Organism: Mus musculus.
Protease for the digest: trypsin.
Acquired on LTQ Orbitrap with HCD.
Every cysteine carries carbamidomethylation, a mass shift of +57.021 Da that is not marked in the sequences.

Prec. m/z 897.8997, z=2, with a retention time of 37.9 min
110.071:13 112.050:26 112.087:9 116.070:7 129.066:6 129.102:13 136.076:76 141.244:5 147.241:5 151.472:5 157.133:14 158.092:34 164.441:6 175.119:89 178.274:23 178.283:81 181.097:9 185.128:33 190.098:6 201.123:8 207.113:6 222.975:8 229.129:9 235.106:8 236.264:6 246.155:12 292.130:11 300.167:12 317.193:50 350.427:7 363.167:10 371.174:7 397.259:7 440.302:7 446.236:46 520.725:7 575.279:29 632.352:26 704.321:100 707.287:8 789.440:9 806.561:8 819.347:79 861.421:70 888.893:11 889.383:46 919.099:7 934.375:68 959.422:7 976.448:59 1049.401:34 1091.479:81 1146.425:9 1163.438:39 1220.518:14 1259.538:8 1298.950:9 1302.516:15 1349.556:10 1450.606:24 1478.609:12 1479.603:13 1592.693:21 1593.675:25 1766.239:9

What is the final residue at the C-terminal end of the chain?
That is arginine (R).

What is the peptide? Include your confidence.
IAYQRNDDDEEEAAR (confidence 99%)

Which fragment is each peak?
704.321 = y6 | 175.119 = y1 | 1091.479 = b9 | 819.347 = y7 | 136.076 = Imm-Y | 861.421 = b7 | 934.375 = y8 | 976.448 = b8 | 317.193 = y3 | 446.236 = y4 | 889.383 = precursor-NH3^2 | 1163.438 = y10 | 1049.401 = y9 | 158.092 = y1-NH3 | 185.128 = b2 | 575.279 = y5 | 632.352 = b5 | 1450.606 = a12 | 1302.516 = y11-NH3 | 1220.518 = b10 | 157.133 = a2 | 1479.603 = b12 M+1 | 246.155 = y2 | 1478.609 = b12 | 300.167 = y3-NH3 | 292.130 = int YQ | 888.893 = precursor-H2O^2 | 363.167 = int AYQ | 1349.556 = b11 | 1146.425 = y10-NH3 | 229.129 = y2-NH3 | 112.087 = Imm-R-NH3 | 235.106 = int AY | 959.422 = b8-NH3 | 207.113 = int AY-CO

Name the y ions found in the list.
y1, y2, y3, y4, y5, y6, y7, y8, y9 and y10.